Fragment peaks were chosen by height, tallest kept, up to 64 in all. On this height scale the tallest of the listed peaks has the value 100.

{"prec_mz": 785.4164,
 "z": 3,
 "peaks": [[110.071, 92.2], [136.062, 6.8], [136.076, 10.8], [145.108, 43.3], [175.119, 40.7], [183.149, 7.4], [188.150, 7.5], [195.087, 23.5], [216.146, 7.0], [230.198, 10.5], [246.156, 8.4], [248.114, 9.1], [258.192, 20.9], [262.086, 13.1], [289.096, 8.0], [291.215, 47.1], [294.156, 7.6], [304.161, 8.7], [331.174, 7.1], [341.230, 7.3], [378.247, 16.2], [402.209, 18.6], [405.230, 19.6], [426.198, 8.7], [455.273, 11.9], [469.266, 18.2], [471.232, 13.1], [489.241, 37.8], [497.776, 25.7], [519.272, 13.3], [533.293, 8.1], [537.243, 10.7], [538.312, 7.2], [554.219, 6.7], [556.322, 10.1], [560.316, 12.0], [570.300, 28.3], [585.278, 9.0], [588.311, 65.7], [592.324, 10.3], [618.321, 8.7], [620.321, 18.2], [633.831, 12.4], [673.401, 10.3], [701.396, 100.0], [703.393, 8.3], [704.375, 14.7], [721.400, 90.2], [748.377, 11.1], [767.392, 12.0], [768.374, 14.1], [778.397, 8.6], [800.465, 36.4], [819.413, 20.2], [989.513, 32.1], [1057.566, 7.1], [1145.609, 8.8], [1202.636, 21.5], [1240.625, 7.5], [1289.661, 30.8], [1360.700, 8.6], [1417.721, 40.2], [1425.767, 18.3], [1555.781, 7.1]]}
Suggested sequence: (itraq4)-AGESVLVHGASGGVGLATC(cam)QIAR
Reliability: 99%
Calculated monoisotopic mass: 2353.2294 Da
Mass error: -0.9 ppm
Intensity explained: 64%
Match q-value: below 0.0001
Protein: Quinone oxidoreductase (Cryz, P47199)
Residues: 148-170
Taxon: Mus musculus
Neutral mass: 2353.227 Da
Order not fixed by the main ion series: G2-E3, G15-L16, T18-I21
Fragment ions:
110.071: Imm-H
145.108: cleaved tag
175.119: y1
188.150: a1
195.087: int HG
216.146: b1
246.156: y2
262.086: int TC(cam)
289.096: int C(cam)Q
294.156: int VHG
341.230: y3-H2O
402.209: b3
469.266: b8 2+
471.232: b4-H2O
489.241: b4
497.776: b9 2+
533.293: b10 2+
560.316: a5
570.300: b5-H2O
588.311: b5
633.831: b13 2+
673.401: a6
701.396: b6
748.377: y6
800.465: b7
819.413: y7
989.513: y9
1145.609: y11
1202.636: y12
1289.661: y13
1360.700: y14
1417.721: y15

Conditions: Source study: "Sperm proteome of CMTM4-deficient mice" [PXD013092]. Organism(s): Mus musculus. Sample conditions: material: sperm; itraq mix: Cmtm4 knockout and wild type. Protease for the digest: trypsin. Acquisition instrument: Q Exactive.